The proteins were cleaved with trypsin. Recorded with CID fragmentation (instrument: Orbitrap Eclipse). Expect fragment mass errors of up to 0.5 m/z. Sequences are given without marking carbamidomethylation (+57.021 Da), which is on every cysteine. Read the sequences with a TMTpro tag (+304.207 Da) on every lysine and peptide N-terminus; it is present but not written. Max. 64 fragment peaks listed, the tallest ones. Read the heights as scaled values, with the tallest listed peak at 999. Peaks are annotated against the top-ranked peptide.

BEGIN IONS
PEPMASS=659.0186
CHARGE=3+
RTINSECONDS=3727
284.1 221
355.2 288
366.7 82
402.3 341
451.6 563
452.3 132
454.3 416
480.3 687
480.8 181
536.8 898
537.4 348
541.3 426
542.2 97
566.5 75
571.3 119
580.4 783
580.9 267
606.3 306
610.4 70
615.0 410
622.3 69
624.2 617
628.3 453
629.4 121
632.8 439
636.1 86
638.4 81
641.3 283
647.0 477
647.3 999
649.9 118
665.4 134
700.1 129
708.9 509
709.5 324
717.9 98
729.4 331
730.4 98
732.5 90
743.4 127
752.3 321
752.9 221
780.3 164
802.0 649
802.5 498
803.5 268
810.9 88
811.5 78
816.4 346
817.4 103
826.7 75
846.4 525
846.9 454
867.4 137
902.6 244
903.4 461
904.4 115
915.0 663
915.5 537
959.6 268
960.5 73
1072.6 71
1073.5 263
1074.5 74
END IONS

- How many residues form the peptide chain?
  Length: 17 residues.

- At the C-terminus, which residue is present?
  Glutamine, Q.

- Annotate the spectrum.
  284.1 y2 +HQ; 355.2 y3 +A; 454.3 y4 +V; 541.3 y5 +S; 628.3 y6 +S; 729.4 y7 +T; 816.4 y8 +S; 903.4 y9 +S; 452.3 y9++; 1073.5 y11 +GL; 622.3 y13++ +AV; 732.5 b4; 902.6 b6 +AV; 959.6 b7 +G; 1072.6 b8 +L; 536.8 b8++; 580.4 b9++ +S; 624.2 b10++ +S; 717.9 b12++ +TS; 810.9 b14++ +SV; 846.4 b15++ +A; 915.0 b16++ +H; 610.4 y6-H2O; 571.3 b9-H2O++; 615.0 b10-H2O++; 665.4 b11-H2O++; 708.9 b12-H2O++; 802.0 b14-H2O++; 542.2 y5 isotope; 629.4 y6 isotope; 730.4 y7 isotope; 817.4 y8 isotope; 904.4 y9 isotope; 960.5 b7 isotope; 1074.5 y11 isotope

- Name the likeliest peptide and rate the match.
  EIGQAVGLSSTSSVAHQ (near certain)

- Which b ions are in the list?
  b4, b6, b7, b8, b9, b10, b12, b14, b15 and b16.

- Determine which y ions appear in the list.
  y2, y3, y4, y5, y6, y7, y8, y9, y11 and y13.

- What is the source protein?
  LexA repressor (lexA, A0ABY3WJ14), residues 83 to 99.